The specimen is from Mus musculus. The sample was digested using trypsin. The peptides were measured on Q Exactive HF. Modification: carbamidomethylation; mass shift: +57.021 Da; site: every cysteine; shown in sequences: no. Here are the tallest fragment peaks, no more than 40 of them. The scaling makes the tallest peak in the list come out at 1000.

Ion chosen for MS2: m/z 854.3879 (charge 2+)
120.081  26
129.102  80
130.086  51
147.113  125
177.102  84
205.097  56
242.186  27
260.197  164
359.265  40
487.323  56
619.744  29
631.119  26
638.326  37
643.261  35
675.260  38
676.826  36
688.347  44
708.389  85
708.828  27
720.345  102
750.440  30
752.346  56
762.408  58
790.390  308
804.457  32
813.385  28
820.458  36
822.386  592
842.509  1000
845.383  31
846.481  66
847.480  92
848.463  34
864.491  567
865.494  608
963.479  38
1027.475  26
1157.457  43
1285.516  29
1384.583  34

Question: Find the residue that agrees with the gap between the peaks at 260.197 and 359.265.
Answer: The gap amounts to 99.068; the matching residue is valine (V) at residue mass 99.068.

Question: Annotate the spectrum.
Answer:
y_1 +K: 147.113
y_2 +L: 260.197
y_3 +V: 359.265
y_4 +Q: 487.323
y_8: 1027.475
y_12^2: 708.828
y_13^2 +S: 752.346
b_2 +GF: 205.097
b_12^2: 675.260
y_1-H2O: 129.102
y_1-NH3: 130.086
y_2-H2O: 242.186
y_8-CH4SO: 963.479
y_12-CH4SO^2: 676.826
y_13-CH4SO^2: 720.345
b_11-CH4SO: 1157.457
b_12-CH4SO: 1285.516
b_13-CH4SO: 1384.583
a_2: 177.102
parent-CH4SO^2: 822.386
parent-H2O^2: 845.383
imm F: 120.081

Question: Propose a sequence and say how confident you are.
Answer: GFSGGM(ox)KDM(ox)YDQVLK, very high, 99%

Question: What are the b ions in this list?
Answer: b2 and b12.

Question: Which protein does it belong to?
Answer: Acetyl-CoA carboxylase 1 (Acaca, Q5SWU9), residues 2047 to 2061.